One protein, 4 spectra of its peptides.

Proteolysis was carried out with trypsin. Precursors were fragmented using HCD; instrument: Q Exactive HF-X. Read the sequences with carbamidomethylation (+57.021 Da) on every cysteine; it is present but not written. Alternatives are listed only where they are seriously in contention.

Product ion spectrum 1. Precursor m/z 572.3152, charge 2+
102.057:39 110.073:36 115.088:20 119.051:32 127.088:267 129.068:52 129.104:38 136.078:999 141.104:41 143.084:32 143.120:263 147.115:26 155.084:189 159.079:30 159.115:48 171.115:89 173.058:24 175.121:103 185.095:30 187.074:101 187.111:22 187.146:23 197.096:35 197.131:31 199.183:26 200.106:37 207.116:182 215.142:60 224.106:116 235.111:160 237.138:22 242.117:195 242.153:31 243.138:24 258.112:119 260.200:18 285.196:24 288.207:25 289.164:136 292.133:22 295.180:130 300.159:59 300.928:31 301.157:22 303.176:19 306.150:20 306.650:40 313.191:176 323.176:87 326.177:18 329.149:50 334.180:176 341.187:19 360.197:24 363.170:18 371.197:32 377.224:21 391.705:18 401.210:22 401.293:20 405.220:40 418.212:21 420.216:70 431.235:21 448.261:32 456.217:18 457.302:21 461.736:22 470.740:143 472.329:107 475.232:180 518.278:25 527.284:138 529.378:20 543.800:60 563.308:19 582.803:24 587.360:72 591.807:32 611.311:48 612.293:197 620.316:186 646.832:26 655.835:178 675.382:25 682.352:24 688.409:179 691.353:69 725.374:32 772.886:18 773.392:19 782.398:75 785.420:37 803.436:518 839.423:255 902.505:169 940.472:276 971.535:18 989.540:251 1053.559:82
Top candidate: GPSVDTDALIR
Probability correct: 0.90
Not ruled out: nothing close
Peak assignments: a2 127.09 | b2 155.08 | y1 175.12 | b3-H2O 224.11 | b3 242.12 | y2 288.21 | DAL internal 300.16 | a4 313.19 | b4-H2O 323.18 | b4 341.19 | TDAL internal 401.21 | y3 401.29 | b5 456.22 | y4 472.33 | y10++ 543.80 | parent-H2O++ 563.31 | y5 587.36 | y6 688.41 | y7-H2O 785.42 | y7 803.44 | y8 902.51 | y9-H2O 971.54 | y9 989.54
Probable second peptide in the scan: GLYAAGELTGGLHGENR/3 at m/z 572.30, with b2 171.12 | y2 289.16 | b3 334.18 | b4 405.22 | y3 418.21 | y4 475.23 | y5 612.29 | y6 725.37 | y7 782.40 | y8 839.42 | y9 940.47 | y10 1053.56

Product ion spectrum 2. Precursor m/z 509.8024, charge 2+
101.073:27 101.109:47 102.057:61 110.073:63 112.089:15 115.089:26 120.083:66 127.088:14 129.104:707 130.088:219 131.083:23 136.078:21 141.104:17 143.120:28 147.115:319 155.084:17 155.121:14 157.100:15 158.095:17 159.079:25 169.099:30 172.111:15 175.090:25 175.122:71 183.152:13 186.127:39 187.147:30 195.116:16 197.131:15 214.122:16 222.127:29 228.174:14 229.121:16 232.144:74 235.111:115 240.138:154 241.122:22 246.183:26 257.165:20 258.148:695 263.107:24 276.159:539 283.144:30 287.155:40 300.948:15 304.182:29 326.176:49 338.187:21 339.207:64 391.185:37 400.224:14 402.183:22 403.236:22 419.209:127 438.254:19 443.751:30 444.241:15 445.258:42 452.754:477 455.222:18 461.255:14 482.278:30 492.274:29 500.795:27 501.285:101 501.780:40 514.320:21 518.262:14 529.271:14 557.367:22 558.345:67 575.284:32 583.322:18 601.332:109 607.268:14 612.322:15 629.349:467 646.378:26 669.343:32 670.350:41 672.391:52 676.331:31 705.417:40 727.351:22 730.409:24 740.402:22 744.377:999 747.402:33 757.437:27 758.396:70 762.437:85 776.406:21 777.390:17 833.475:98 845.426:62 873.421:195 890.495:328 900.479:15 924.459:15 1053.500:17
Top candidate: KGAGFINVGR
Probability correct: 0.99
Not ruled out: nothing close
Peak assignments: a1 101.11 | immonium R-NH3 112.09 | immonium F 120.08 | y1-NH3 158.10 | b2-NH3 169.10 | y1 175.12 | b2 186.13 | b5-H2O++ 222.13 | y2 232.14 | b3-NH3 240.14 | b3 257.17 | y4 445.26 | b5 461.26 | parent-H2O++ 500.80 | parent-NH3++ 501.29 | y5 558.35 | y6 705.42 | y7 762.44 | y8 833.48 | y9 890.50
Probable second peptide in the scan: DFRPIDEK/2 at m/z 510.27, with y1 147.12 | b2 263.11 | y2 276.16 | b3 419.21 | y5 601.33 | b5 629.35 | b6 744.38 | y6 757.44 | b7 873.42

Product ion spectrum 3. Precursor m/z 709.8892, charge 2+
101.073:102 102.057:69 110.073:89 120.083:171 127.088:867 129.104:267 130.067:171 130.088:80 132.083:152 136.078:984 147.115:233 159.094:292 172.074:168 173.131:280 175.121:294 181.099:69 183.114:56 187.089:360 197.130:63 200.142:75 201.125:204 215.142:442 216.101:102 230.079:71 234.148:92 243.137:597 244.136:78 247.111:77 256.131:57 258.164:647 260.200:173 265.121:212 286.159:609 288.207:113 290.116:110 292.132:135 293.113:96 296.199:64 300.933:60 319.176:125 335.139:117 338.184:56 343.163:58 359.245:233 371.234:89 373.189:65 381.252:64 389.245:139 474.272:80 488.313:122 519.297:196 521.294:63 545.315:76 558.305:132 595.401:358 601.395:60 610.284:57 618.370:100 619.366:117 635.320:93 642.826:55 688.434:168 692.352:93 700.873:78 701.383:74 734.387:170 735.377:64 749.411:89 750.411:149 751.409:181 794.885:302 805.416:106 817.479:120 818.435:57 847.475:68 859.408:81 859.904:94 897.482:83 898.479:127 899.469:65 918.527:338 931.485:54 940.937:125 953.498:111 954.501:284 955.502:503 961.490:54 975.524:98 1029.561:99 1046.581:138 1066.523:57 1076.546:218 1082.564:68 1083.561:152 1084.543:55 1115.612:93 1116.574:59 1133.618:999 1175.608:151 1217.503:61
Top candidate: VWSQTESLVELK
Probability correct: 0.99
Not ruled out: nothing close
Peak assignments: immonium Q 101.07 | immonium E 102.06 | y1-H2O 129.10 | y1-NH3 130.09 | y1 147.12 | immonium W 159.09 | a2 258.16 | y2 260.20 | b2 286.16 | y3-H2O 371.23 | b3 373.19 | y3 389.25 | y4 488.31 | y10-H2O++ 558.31 | y5 601.40 | y6 688.43 | parent-NH3++ 701.38 | y7 817.48 | y8 918.53 | y9-NH3 1029.56 | y9 1046.58 | y10-H2O 1115.61 | y10 1133.62
Probable second peptide in the scan: GNYQGFMVSIGSR/2 at m/z 708.35, with b2 172.07 | y1 175.12 | y3 319.18 | b3 335.14 | y5 519.30 | y7 749.41 | y9 953.50

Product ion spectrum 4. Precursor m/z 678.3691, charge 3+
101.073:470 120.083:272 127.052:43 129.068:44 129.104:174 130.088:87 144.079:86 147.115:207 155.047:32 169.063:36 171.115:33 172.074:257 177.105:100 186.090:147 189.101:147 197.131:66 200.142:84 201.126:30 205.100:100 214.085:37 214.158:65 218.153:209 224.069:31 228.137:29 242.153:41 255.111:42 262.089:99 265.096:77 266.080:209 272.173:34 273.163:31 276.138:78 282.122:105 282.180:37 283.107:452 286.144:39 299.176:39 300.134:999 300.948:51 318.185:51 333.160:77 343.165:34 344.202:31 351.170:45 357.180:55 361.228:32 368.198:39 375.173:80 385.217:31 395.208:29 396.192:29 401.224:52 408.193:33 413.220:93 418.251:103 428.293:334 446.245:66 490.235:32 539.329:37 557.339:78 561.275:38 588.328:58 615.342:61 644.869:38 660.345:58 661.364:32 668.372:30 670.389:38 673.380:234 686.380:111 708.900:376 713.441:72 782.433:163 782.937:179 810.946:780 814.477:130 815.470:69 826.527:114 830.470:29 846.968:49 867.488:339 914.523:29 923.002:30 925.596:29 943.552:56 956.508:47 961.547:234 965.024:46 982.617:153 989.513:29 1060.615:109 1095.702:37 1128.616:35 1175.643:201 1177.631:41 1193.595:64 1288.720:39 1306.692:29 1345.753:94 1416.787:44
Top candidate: NGQIGFAGLDVFKEEPLAK
Probability correct: 0.99
Not ruled out: nothing close
Peak assignments: immonium Q 101.07 | immonium F 120.08 | AG internal 129.07 | y1-H2O 129.10 | y1-NH3 130.09 | a2 144.08 | y1 147.12 | b2-NH3 155.05 | IG internal 171.12 | b2 172.07 | GF-CO internal 177.11 | GQ internal 186.09 | y2-H2O 200.14 | y2-NH3 201.13 | GF internal 205.10 | QI-CO internal 214.16 | y2 218.15 | QI internal 242.15 | GFA internal 276.14 | b3-H2O 282.12 | b3-NH3 283.11 | GLD internal 286.14 | GQI internal 299.18 | b3 300.13 | IGF internal 318.19 | GFAG internal 333.16 | AGLD internal 357.18 | b4-H2O 395.21 | b4-NH3 396.19 | b4 413.22 | y4 428.29 | QIGF internal 446.25 | y5-H2O 539.33 | y5 557.34 | y10++ 588.33 | y11++ 644.87 | y6-H2O 668.37 | y12++ 673.38 | y6 686.38 | y13++ 708.90 | y14++ 782.43 | y14++ 13C 782.94 | y15++ 810.95 | y7 814.48 | y16++ 867.49 | y17-NH3++ 923.00 | y8 961.55 | y9 1060.62 | y10 1175.64 | y11 1288.72 | y12 1345.75 | y13 1416.79
Probable second peptide in the scan: M(+15.99)NLGVLTLNIPR/2 at m/z 678.89, with b2 262.09 | y2 272.17 | b3 375.17 | y6 713.44 | y7 826.53 | y8 925.60 | y9 982.62 | y10 1095.70

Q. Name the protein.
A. Phosphoglycerate dehydrogenase (RAK27_02710, A0AAW9JXY9, Carnobacterium maltaromaticum).

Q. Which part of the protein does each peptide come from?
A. VWSQTESLVELK (129-140), KGAGFINVGR (223-232), GPSVDTDALIR (233-243), NGQIGFAGLDVFKEEPLAK (247-265).

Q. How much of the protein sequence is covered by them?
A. Covered: 52 of 320 residues = 16%.